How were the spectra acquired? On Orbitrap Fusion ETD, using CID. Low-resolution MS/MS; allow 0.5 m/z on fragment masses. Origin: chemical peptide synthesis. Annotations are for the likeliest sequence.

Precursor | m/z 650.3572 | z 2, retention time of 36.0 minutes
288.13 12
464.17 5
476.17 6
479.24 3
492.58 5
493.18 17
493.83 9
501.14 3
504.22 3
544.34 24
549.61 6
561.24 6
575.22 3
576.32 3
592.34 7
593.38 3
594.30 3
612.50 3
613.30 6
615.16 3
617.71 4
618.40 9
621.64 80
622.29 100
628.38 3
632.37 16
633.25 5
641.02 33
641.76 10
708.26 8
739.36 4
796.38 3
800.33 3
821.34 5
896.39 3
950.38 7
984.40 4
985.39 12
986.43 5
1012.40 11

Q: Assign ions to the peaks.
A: 288.13 -> y2, 504.22 -> y4, 561.24 -> y5, 708.26 -> y6, 821.34 -> y7, 950.38 -> y8, 544.34 -> y9(2+), 479.24 -> b4, 592.34 -> b5, 739.36 -> b6, 796.38 -> b7, 1012.40 -> b9, 984.40 -> a9, 641.02 -> precursor-18(2+), 593.38 -> b5 isotope

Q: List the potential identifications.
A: VLHELFGTDIR (almost certain)

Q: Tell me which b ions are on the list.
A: b4, b5, b6, b7 and b9.